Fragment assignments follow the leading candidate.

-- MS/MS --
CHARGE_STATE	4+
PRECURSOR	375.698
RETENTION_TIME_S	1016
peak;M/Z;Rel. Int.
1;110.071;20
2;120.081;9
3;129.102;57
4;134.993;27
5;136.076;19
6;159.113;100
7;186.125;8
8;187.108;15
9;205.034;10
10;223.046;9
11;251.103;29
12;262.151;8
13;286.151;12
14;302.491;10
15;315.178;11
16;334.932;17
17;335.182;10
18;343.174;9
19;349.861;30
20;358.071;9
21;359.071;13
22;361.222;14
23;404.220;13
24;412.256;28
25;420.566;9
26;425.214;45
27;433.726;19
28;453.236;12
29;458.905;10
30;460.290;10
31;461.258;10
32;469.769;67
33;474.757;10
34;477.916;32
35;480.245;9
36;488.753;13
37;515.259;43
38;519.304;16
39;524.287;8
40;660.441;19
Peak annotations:
425.214	y3 +SRY
524.287	y4 +V
433.726	y7++ +RDA
515.259	y8++ +Y
286.151	b2 +RE
343.174	b3 +G
453.236	b7++
302.491	b7+++
488.753	b8++ +A
480.245	b8-NH3++
315.178	a3
136.076	imm(Y)
Best candidate: REGKYRDAVSRY (99%)
Mods: none | Calculated monoisotopic mass: 1498.7641 Da | Matched intensity: 26% | Source protein: Tetratricopeptide repeat protein 9C (TTC9C, Q8N5M4) | Species: Homo sapiens | Precursor neutral mass: 1498.763 Da

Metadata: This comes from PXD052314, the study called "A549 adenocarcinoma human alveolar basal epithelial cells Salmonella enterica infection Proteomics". The study's record names Escherichia coli and Homo sapiens. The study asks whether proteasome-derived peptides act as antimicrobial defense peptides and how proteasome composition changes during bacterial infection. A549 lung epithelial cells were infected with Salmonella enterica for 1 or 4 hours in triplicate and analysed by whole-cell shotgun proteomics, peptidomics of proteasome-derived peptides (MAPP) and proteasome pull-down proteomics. Proteolytic digestion was not part of the sample preparation. The instrument was Orbitrap Exploris 480, and the fragmentation method was HCD.